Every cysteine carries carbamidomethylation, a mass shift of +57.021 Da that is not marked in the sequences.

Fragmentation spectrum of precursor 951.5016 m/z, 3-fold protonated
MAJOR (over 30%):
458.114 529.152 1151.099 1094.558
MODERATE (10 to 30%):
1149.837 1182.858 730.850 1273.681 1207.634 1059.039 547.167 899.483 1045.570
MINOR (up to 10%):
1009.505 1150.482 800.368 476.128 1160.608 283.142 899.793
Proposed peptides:
1. VGPGQILAVDTETGQILDTDAIDNRLK - 90%
Mods: none; Error: -3.4 ppm; Share of listed intensity explained: 38%; Backbone bonds with an ion: 8 of 26; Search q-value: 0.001; Protein: Glutamate synthase [NADPH] large chain (gltB, Q88CV4); Position in protein: 394-420; Protein's organism: Pseudomonas putida; Measured neutral mass: 2851.483 Da; Residues whose order the peaks leave open: V1-Q5, D10-I16, T19-K27
Ions assigned: y9 1045.570; y10 1160.608; y11 1273.681; y18²⁺ 1009.505; y19²⁺ 1059.039; y20²⁺ 1094.558; y21²⁺ 1151.099; y22²⁺ 1207.634; PGQ internal 283.142

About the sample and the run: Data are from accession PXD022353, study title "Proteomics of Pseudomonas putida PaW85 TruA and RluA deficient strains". This one is from Pseudomonas putida KT2440. Sample details: strain: PaW85 (KT2440 isogenic); material: whole cells; genotype: rluA deletion; medium: M9 glucose + casamino acids; time: mid-log phase. Protein digestion was performed with trypsin. Analysis was carried out on LTQ Orbitrap XL.